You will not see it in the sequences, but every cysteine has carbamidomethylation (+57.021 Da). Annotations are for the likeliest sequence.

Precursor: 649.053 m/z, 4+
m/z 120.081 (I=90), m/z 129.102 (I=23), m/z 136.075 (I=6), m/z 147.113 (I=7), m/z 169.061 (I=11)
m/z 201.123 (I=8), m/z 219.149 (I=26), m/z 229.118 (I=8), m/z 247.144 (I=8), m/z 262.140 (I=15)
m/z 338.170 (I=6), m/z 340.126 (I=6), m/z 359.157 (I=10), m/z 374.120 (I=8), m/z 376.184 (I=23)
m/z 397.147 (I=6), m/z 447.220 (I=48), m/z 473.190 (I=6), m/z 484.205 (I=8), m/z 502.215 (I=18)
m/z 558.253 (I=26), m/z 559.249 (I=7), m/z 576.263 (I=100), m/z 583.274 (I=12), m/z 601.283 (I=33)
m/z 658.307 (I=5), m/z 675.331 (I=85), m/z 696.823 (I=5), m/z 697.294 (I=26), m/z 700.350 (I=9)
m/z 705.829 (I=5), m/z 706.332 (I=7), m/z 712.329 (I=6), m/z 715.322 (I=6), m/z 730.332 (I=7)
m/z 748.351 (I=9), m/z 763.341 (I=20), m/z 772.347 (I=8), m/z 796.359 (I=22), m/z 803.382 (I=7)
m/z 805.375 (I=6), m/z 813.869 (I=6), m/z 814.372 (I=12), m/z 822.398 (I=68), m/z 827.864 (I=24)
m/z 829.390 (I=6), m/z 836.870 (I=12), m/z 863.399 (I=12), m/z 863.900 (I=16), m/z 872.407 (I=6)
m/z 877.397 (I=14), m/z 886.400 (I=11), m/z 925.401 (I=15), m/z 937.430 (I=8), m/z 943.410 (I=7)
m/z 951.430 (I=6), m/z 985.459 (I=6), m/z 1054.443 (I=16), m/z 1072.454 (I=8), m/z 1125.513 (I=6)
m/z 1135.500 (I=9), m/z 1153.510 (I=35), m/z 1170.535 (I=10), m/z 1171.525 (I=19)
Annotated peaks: 576.263 (y5), 120.081 (imm(F)), 675.331 (y6), 822.398 (y7), 447.220 (y4), 1153.510 (b13-H2O), 558.253 (b17^3), 697.294 (b9-H2O), 219.149 (int(VF-CO)), 827.864 (b17-H2O^2), 376.184 (y3), 129.102 (y1-H2O), 796.359 (b10-H2O), 763.341 (b16-H2O^2), 1171.525 (b13), 502.215 (int(KEDE)), 1054.443 (b12-H2O), 262.140 (y2), 925.401 (b11-H2O), 877.397 (b18-H2O^2), 836.870 (b17^2), 814.372 (b10), 583.274 (y10^2), 886.400 (b18^2), 169.061 (b2-H2O), 359.157 (y3-NH3), 772.347 (b16^2), 229.118 (int(VE)), 247.144 (int(VF)), 201.123 (int(VE-CO)), 1072.454 (b12), 374.120 (int(EDE)), 147.113 (y1), 706.332 (b15-H2O^2 iso1), 943.410 (b11), 338.170 (y6^2), 951.430 (b19-NH3^2), 473.190 (int(DVEE)), 805.375 (y7-NH3), 340.126 (b5-H2O), 397.147 (b6-H2O), 658.307 (y6-NH3), 705.829 (b15-H2O^2)
Shortlist: {"EGGGGGGKDVEEVKEDEVFVEANDK": "secure, 99%"}
Formula: C108H169N29O45
Theoretical neutral mass: 2592.1827 Da
Share of listed intensity explained: 83%
Backbone bonds with an ion: 14 of 24
Residues whose order the peaks leave open: E1-V10, K14-E15

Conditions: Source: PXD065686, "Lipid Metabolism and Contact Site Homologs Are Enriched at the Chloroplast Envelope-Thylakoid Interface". Taxon: Lathyrus oleraceus. Experimental condition: material: chloroplast membrane fraction; extract: sucrose gradient membrane fraction, in-gel tryptic digest. The digestion used trypsin. Tandem mass spectra were obtained on Orbitrap Eclipse.